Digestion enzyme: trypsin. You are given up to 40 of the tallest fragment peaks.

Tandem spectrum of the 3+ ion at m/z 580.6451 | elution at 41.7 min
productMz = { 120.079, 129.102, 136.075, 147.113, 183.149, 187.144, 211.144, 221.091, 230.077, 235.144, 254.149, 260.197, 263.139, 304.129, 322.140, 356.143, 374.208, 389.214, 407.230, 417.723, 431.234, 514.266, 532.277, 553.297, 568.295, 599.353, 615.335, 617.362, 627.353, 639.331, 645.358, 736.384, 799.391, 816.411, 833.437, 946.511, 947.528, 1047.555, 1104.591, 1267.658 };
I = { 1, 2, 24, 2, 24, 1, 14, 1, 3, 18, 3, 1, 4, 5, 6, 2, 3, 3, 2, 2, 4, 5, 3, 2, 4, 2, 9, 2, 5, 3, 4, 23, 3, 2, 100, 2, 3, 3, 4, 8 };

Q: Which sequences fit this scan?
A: VYPLYGTLPPAHQQR
Confidence in the match: very strong, 99%
Lower-ranked matches: none found

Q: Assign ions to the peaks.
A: y7 = 833.437, imm(Y) = 136.075, internal PL-28 = 183.149, y6 = 736.384, a2 = 235.144, internal PL = 211.144, y11 = 1267.658, internal YGT = 322.140, internal YGT-18 = 304.129, b2 = 263.139, y4 = 568.295, y10 = 1104.591, y3 = 431.234, internal PLYGTL = 645.358, y5 = 639.331, internal YPL = 374.208, internal PLYGT = 532.277, y9 = 1047.555, y8 = 946.511, y7-17 = 816.411, internal YG = 221.091

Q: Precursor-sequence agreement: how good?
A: The m/z should be 580.6458 in theory, so the error is -1.2 ppm.